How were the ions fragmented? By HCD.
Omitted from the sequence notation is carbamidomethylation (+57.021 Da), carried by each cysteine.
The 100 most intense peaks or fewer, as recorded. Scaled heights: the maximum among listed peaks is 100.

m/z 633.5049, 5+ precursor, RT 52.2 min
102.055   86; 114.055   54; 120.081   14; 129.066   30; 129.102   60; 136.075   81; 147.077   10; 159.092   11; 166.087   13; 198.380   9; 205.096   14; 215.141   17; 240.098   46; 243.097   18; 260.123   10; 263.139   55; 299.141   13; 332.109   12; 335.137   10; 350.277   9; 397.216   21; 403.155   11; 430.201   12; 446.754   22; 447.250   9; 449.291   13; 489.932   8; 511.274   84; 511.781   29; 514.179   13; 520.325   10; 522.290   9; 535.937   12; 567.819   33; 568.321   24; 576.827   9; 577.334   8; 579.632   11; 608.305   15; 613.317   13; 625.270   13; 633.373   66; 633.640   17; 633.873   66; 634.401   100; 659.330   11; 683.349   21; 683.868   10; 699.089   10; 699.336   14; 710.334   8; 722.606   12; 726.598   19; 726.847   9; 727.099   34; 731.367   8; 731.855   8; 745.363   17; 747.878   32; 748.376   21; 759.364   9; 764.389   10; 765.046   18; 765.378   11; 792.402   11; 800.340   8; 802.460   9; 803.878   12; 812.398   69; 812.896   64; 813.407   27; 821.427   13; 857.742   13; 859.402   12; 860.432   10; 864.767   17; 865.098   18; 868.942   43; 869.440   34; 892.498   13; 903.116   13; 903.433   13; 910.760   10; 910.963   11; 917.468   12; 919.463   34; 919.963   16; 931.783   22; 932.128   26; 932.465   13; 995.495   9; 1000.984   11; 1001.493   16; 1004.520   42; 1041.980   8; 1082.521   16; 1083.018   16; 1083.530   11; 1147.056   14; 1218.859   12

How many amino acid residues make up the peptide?
Length: 26 residues.

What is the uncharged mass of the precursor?
Taking the proton mass 1.00728 off the m/z and then multiplying by 5 gives 3162.488 Da.

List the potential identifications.
  [Acetyl]-AEQSDEAVKYYTLEEIQKHNHSKSTW, probability 99%

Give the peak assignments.
205.096 = y1+, 608.305 = y5+, 745.363 = y6+, 859.402 = y7+, 430.201 = y7++, 683.349 = y11++, 747.878 = y12++, 812.398 = y13++, 868.942 = y14++, 579.632 = y14+++, 919.463 = y15++, 613.317 = y15+++, 1000.984 = y16++, 1082.521 = y17++, 821.427 = y20+++, 931.783 = y23+++, 114.055 = b1+, 243.097 = b2+, 803.878 = y13-NH3++, 860.432 = y14-NH3++, 910.963 = y15-NH3++, 332.109 = internal SDE, 102.055 = E immonium, 136.075 = Y immonium, 159.092 = W immonium, 748.376 = y12++ M+1, 812.896 = y13++ M+1, 869.440 = y14++ M+1, 919.963 = y15++ M+1, 1001.493 = y16++ M+1, 1083.018 = y17++ M+1

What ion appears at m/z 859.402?
m/z 859.402 is y7+: the last 7 residues (NHSKSTW), charge 1+.

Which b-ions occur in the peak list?
b1 and b2.

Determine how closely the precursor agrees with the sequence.
By calculation the m/z is 633.5052, which means an error of -0.4 ppm.

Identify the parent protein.
Cytochrome b5 (CYB5A, P00167), residues 2 to 27.